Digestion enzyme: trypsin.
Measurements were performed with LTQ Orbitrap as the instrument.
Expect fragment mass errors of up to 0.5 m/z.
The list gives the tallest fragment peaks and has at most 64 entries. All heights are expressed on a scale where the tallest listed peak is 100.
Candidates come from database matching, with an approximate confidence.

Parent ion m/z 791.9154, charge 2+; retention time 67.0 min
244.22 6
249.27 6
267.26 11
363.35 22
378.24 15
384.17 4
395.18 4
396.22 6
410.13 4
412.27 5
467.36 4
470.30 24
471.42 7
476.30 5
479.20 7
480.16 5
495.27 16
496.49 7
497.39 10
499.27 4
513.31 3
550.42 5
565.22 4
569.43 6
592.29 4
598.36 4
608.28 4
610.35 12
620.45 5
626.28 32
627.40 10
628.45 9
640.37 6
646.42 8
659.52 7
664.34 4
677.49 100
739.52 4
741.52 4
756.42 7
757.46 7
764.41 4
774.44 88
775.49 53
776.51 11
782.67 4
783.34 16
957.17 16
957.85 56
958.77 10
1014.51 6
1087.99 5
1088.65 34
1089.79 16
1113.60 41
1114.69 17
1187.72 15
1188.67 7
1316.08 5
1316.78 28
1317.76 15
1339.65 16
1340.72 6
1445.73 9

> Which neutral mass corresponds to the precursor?
1581.816 Da, the result of (m/z minus 1.00728) times 2.

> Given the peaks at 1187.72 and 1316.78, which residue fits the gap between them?
Peak-to-peak difference 129.06; matches glutamate (E), residue mass 129.04.

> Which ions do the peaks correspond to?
{"y4": 476.30, "y6 +AV": 646.42, "y9 +PLT": 957.85, "y10 +M": 1088.65, "y11 +V": 1187.72, "y12 +E": 1316.78, "y13 +E": 1445.73, "b2 +HE": 267.26, "b3 +E": 396.22, "b4 +V": 495.27, "b5 +M": 626.28, "y9-H2O^2": 470.30, "b2-H2O": 249.27, "b3-H2O": 378.24, "b5-H2O": 608.28, "a4": 467.36, "a5": 598.36, "b5 M+1": 627.40, "y9 M+1": 958.77, "y10 M+1": 1089.79, "y11 M+1": 1188.67, "y12 M+1": 1317.76}

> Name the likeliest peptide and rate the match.
HEEVMPLTAVPEPK[Label:13C(6)] (99%)

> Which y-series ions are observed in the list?
y4, y6, y9, y10, y11, y12 and y13.

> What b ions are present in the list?
b2, b3, b4 and b5.

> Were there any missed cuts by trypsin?
There are none.

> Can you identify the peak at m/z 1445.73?
Ion: y13. m/z: 1445.73. Corresponds to the last 13 residues (EEVMPLTAVPEPK), charge 1+.